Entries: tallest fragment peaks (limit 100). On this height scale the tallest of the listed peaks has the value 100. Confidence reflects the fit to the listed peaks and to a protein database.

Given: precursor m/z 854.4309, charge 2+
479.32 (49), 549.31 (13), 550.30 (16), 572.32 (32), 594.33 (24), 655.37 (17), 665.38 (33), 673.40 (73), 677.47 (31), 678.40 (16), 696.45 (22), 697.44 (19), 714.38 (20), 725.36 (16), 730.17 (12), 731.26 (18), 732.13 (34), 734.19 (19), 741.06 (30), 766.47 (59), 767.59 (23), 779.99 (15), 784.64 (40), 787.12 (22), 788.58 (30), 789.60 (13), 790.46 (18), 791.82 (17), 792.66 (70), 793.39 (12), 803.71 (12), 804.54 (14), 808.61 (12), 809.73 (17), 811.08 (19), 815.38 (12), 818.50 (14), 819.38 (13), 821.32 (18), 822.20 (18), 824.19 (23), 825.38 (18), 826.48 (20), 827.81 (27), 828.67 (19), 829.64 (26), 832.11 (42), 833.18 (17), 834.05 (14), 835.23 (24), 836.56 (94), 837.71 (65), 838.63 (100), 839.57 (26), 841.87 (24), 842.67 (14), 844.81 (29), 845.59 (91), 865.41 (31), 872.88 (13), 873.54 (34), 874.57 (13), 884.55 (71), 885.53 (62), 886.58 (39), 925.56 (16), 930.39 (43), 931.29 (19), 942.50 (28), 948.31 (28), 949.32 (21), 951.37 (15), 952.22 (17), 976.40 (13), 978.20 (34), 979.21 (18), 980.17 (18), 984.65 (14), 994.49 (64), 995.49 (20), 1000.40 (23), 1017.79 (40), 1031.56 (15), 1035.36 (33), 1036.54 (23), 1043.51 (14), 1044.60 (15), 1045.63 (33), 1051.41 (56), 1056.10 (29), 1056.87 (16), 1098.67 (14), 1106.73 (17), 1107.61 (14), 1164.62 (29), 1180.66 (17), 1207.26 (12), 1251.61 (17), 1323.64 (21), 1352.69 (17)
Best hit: NLQTSGIEVTN[Deamidated]DFIR 0.98
Mods: deamidation on N11 | Elemental formula: C73H118N20O27 | Theoretical neutral mass: 1706.8475 Da | Intensity explained: 20% | Backbone bonds with an ion: 9 of 14 | Observed mass: 1706.847 Da | Order not shown by the fragments: N1-L2, G6-I7, D12-R15
Explained peaks: 550.30 y4 | 665.38 y5 | 696.45 b7-H2O | 714.38 b7 | 741.06 y13++ | 766.47 y6 | 767.59 y6 isotope | 826.48 b8-NH3 | 845.59 p-H2O++ | 865.41 y7 | 925.56 b9-NH3 | 942.50 b9 | 994.49 y8 | 995.49 y8 isotope | 1043.51 b10 | 1164.62 y10 | 1251.61 y11 | 1352.69 y12

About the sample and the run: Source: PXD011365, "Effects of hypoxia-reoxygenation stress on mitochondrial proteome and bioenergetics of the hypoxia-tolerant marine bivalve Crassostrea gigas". Taxonomy: Magallana gigas. For digestion, trypsin was used. Acquired with CID fragmentation. Expect fragment mass errors of up to 0.5 m/z.